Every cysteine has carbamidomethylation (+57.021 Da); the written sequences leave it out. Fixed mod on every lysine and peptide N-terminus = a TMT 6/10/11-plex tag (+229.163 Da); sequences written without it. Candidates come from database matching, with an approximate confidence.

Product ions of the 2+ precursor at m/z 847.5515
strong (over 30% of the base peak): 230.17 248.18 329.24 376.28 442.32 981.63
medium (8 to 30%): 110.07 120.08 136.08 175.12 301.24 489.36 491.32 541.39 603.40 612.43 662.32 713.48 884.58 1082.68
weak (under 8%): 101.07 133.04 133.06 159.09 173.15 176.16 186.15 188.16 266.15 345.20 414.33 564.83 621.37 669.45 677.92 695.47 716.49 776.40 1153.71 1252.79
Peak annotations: 230.17 = tag ion, 266.15 = internal PPA, 301.24 = a1, 329.24 = b1, 376.28 = y1, 414.33 = a2, 442.32 = b2, 489.36 = y2, 491.32 = y7²⁺, 541.39 = b3, 603.40 = y3, 612.43 = b4, 695.47 = b5-H2O, 713.48 = b5, 716.49 = y4, 884.58 = y6, 981.63 = y7, 1082.68 = y8, 1153.71 = y9, 1252.79 = y10
ID: VIVATPPALNLK
Estimated confidence: 99%
Elemental formula: C74[13C]8H142N16[15N]2O19; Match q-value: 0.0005; Protein match: Amine oxidase (LOC102077099, A0A669DH30)

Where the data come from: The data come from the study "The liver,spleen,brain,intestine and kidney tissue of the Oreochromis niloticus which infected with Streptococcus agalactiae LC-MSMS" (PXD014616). Species sampled: Oreochromis niloticus niloticus. The sample: fraction: 10. Digestion was done with trypsin. Spectra from Q Exactive, fragmentation method HCD.